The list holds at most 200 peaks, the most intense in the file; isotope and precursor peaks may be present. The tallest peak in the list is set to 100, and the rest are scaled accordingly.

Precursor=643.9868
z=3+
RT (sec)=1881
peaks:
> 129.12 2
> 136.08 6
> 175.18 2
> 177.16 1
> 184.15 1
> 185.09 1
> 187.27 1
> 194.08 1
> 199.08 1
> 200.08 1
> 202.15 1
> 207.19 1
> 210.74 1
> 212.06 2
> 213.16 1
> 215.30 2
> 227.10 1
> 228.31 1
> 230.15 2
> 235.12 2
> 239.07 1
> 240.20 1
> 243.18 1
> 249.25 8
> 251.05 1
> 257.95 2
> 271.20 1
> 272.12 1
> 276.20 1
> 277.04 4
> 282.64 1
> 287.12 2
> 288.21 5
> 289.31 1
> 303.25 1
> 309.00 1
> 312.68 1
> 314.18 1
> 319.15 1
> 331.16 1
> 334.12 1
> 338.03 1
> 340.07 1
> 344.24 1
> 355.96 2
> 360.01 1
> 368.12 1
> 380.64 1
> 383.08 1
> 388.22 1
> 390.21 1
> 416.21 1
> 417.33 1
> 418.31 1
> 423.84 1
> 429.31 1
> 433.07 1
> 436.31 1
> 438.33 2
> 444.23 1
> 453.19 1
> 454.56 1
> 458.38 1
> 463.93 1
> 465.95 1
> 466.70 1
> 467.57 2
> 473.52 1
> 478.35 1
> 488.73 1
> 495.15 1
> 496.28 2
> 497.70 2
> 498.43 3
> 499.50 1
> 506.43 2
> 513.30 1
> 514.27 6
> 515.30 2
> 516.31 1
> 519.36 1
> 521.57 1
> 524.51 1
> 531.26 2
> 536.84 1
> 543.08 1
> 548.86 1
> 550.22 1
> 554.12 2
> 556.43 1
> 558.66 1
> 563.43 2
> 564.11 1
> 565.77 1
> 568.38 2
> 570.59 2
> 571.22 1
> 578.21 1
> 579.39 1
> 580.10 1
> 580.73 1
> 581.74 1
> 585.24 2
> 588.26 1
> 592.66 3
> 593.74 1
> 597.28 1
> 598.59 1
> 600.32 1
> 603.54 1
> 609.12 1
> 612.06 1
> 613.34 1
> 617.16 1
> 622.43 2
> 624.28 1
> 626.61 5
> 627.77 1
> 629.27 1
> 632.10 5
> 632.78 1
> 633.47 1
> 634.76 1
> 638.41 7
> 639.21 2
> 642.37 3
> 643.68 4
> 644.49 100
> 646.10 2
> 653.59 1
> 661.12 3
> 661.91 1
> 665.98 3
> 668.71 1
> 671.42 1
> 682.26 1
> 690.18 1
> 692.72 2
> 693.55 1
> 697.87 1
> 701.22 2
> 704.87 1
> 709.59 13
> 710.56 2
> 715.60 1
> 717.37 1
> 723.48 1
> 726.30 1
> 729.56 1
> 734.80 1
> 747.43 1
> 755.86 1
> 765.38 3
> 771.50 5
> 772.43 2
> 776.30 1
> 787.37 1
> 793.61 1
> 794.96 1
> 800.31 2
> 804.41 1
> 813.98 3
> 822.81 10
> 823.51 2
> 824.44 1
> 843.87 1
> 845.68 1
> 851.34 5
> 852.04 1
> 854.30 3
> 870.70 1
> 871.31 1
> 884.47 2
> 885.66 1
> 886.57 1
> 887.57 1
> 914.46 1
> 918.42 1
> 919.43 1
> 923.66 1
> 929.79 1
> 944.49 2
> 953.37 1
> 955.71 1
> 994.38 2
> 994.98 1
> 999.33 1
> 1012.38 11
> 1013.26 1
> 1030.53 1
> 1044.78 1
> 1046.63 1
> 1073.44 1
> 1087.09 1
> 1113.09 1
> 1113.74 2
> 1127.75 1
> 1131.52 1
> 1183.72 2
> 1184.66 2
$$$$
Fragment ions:
y1: 175.18
b2-18: 212.06
b2: 230.15
b3: 287.12
y2: 288.21
y3: 417.33
b5-18: 495.15
y4-18: 496.28
b5: 513.30
y4: 514.27
y4+i: 515.30
y11^2: 661.12
y12^2: 709.59
y6: 771.50
y6+i: 772.43
b8: 804.41
y14^2: 822.81
y15^2: 851.34
y7: 884.47
y7+i: 885.66
b9: 918.42
y10: 1183.72
y10+i: 1184.66
First choice: (fo)-SNGPEPHGNKIEQPEIR (probable)
Modifications: formylation on the N-terminus
Mass error: +2.3 ppm
Cleavages seen: 13 of 16

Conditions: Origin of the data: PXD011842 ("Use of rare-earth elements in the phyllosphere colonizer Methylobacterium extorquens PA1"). The sample originates from Methylorubrum extorquens PA1. Recorded for this sample: strain: PA1; material: bacterial cells. Digestion of the proteins employed trypsin. Instrument: Orbitrap Fusion; fragmentation: HCD. MS2 resolution: low (0.5 m/z tolerance).